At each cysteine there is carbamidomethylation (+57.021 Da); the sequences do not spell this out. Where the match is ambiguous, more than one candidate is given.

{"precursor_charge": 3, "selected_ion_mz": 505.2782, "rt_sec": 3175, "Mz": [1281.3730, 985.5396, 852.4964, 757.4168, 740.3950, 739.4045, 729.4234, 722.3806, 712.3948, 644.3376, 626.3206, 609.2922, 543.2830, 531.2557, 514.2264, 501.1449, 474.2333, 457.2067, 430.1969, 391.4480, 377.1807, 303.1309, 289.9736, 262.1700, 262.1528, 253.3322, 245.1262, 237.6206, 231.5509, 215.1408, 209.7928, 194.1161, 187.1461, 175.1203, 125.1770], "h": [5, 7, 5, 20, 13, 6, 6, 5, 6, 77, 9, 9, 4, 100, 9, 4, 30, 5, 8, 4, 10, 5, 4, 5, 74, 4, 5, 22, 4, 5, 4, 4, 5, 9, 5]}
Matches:
1) LTNSLDLLIGPDSR - 99%
Modified residues: none | Elemental formula: C65H112N18O23 | Theoretical neutral mass: 1512.8148 Da | Precursor error: -1.3 ppm | Share of listed intensity explained: 71% | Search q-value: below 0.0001 | Species: Trichoplusia ni | Precursor neutral mass: 1512.813 Da
Peak labels:
* 175.1203 = y1
* 187.1461 = a2
* 215.1408 = b2
* 237.6206 = y4++
* 245.1262 = y2-NH3
* 262.1528 = y2
* 303.1309 = internal-TNS
* 377.1807 = y3
* 430.1969 = internal-NSLD
* 457.2067 = y4-NH3
* 474.2333 = y4
* 514.2264 = y5-NH3
* 531.2557 = y5
* 626.3206 = b6-H2O
* 729.4234 = a7
* 739.4045 = b7-H2O
* 740.3950 = b7-NH3
* 757.4168 = b7
* 852.4964 = b8-H2O
* 985.5396 = y9

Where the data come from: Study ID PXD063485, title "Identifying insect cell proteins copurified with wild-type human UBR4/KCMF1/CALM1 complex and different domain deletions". Organism: Trichoplusia ni. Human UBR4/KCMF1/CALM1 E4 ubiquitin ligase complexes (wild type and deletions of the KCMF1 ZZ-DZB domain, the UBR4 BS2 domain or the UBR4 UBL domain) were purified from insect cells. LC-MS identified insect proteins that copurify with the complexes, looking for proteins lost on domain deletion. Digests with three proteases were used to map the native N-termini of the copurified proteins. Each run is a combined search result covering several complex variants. The sample: strain: High Five cells; material: purified recombinant human UBR4/KCMF1/CALM1 complex with copurified insect proteins; extract: HisTrap affinity and size-exclusion purification. The digestion used trypsin. Data were collected with HCD fragmentation on Orbitrap Exploris 480.